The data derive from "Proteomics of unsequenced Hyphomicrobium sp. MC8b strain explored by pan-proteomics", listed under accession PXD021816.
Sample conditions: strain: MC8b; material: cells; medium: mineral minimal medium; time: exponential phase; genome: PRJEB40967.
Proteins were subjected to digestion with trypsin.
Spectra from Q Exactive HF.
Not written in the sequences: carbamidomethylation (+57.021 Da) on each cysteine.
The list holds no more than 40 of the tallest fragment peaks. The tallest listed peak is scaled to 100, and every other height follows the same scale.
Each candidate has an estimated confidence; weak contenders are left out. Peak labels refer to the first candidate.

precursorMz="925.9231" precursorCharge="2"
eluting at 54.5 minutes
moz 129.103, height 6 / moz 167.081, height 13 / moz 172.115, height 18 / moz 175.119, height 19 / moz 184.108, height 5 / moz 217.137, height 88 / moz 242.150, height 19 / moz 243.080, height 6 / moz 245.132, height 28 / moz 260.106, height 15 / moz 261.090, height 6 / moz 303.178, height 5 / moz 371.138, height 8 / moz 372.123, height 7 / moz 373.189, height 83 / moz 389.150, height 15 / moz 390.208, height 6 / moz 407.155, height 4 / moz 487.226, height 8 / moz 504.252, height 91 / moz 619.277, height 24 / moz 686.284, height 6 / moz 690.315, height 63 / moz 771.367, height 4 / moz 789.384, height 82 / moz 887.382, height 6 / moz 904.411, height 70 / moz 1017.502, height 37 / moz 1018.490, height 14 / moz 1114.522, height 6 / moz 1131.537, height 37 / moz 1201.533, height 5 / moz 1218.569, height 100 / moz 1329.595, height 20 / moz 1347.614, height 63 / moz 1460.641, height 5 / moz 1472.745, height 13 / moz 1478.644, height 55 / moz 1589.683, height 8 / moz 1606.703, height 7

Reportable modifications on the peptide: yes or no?
No, nothing to report.

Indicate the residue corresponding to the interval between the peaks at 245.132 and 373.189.
The gap equals 128.057 and corresponds to glutamine (Q), which has a residue mass of 128.059.

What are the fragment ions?
y(12) at 1218.569, y(5) at 504.252, a(2) at 217.137, b(3) at 373.189, y(8) at 789.384, y(9) at 904.411, y(7) at 690.315, y(14) at 1478.644, y(11) at 1131.537, y(10) at 1017.502, b(2) at 245.132, y(6) at 619.277, b(12)-H2O at 1329.595, y(1) at 175.119, internal IQ at 242.150, internal QME at 389.150, internal QM at 260.106, y(15)-NH3 at 1589.683, internal QME-H2O at 371.138, y(5)-NH3 at 487.226, y(15) at 1606.703, internal ME at 261.090, y(4) at 390.208, y(11)-NH3 at 1114.522, internal ME-H2O at 243.080, y(9)-NH3 at 887.382, y(3) at 303.178, y(14)-H2O at 1460.641, y(12)-NH3 at 1201.533, y(8)-H2O at 771.367

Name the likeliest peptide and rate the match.
1. MIQMESNLDVADNSGAR (prob. 99%)

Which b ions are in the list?
b2 and b3.

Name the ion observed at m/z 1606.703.
The signal at m/z 1606.703 corresponds to y(15), namely the last 15 residues (QMESNLDVADNSGAR), charge 1+.